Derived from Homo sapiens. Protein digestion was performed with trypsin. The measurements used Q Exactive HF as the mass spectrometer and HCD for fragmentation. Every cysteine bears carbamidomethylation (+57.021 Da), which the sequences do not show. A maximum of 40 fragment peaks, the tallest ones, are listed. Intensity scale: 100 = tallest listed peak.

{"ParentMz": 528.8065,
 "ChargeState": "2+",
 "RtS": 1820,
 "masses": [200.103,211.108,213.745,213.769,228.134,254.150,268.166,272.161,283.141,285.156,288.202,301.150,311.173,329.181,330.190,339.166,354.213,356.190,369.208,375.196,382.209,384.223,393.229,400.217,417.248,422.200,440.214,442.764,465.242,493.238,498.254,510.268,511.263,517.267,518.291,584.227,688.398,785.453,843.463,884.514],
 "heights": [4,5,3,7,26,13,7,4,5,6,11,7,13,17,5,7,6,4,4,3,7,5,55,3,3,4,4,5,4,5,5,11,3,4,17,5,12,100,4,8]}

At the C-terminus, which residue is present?
R (arginine).

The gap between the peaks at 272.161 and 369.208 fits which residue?
The residue mass of proline (P) is 97.053, which matches the gap of 97.047.

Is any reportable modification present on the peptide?
Yes. What should be reported: acetylation on K5.

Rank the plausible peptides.
ATVPK(+42.01)TEIR (99%)

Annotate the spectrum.
y2: 288.202
y3: 417.248
y4: 518.291
y5: 688.398
y6: 785.453
y6^2+: 393.229
y7: 884.514
y7^2+: 442.764
b3: 272.161
b4: 369.208
y3-17: 400.217
y6-18^2+: 384.223
b3-18: 254.150
internal PK(+42.01): 268.166
internal PK(+42.01)TE: 498.254

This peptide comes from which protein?
Small ribosomal subunit protein eS24 (RPS24, P62847), residues 33 to 41.

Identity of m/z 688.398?
The signal at m/z 688.398 is annotated y5: the last 5 residues (KTEIR), charge 1+.